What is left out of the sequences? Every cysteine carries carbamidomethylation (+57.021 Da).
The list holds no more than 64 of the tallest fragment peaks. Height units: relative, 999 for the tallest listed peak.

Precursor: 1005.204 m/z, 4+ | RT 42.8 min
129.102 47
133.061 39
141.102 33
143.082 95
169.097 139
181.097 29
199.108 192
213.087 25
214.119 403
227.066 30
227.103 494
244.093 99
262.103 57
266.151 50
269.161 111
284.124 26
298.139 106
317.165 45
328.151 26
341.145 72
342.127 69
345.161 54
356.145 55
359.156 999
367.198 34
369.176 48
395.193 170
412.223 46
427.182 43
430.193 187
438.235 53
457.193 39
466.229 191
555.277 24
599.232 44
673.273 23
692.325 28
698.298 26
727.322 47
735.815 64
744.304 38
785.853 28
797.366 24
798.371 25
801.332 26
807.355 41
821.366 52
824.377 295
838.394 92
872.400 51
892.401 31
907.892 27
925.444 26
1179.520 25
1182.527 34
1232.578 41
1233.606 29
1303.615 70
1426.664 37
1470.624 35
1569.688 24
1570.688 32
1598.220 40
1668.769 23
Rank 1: AAAMPTEESEAKPAEEGDVVGASEPDAKAPEEPPAEAPEN (confidence 90%)
Elemental formula: C168H261N43O69S
Intensity explained: 79%
Bond coverage: 11 of 39
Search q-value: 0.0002
Species: Mycobacterium tuberculosis
Neutral mass: 4016.787 Da
Identified fragments:
129.102 47 unknown
133.061 39 y1
141.102 33 internal-PA-CO
143.082 95 b2
169.097 139 internal-PA
181.097 29 internal-PT-H2O
199.108 192 internal-PT
213.087 25 internal-PD
214.119 403 b3
227.066 30 unknown
227.103 494 internal-EP
244.093 99 y2-H2O
262.103 57 y2
266.151 50 internal-PPA
269.161 111 unknown
284.124 26 internal-PDA
298.139 106 internal-PAE
317.165 45 a4
328.151 26 internal-PTE
341.145 72 y3-H2O
342.127 69 y3-NH3
345.161 54 b4
356.145 55 internal-PEE
359.156 999 y3
367.198 34 unknown
369.176 48 internal-PAEA
395.193 170 internal-EPPA
412.223 46 internal-PDAK
427.182 43 internal-PAEE
430.193 187 y4
438.235 53 unknown
457.193 39 internal-PTEE
466.229 191 internal-PPAEA
555.277 24 unknown
599.232 44 internal-PAEEGD
673.273 23 internal-PTEESE
692.325 28 unknown
698.298 26 unknown
727.322 47 y7
735.815 64 unknown
744.304 38 unknown
785.853 28 unknown
797.366 24 unknown
798.371 25 unknown
801.332 26 unknown
807.355 41 y8-NH3
821.366 52 unknown
824.377 295 y8
838.394 92 unknown
872.400 51 unknown
892.401 31 unknown
907.892 27 b18^2+
925.444 26 unknown
1179.520 25 y11
1182.527 34 unknown
1232.578 41 unknown
1233.606 29 unknown
1303.615 70 unknown
1426.664 37 unknown
1470.624 35 unknown
1569.688 24 unknown
1570.688 32 unknown
1598.220 40 unknown
1668.769 23 unknown

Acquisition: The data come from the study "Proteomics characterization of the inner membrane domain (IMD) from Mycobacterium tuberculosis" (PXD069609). Sample source (organism): Mycobacterium tuberculosis TBR27. Membrane fractions pelleted, SDS-PAGE short run, in-gel trypsin digestion; nanoLC on C18 column, 150 min gradient, Q Exactive DDA, HCD. Sample conditions: material: inner membrane domain fraction; medium: Middlebrook 7H9 with OADC. Protein cleavage by trypsin. Spectra from Q Exactive.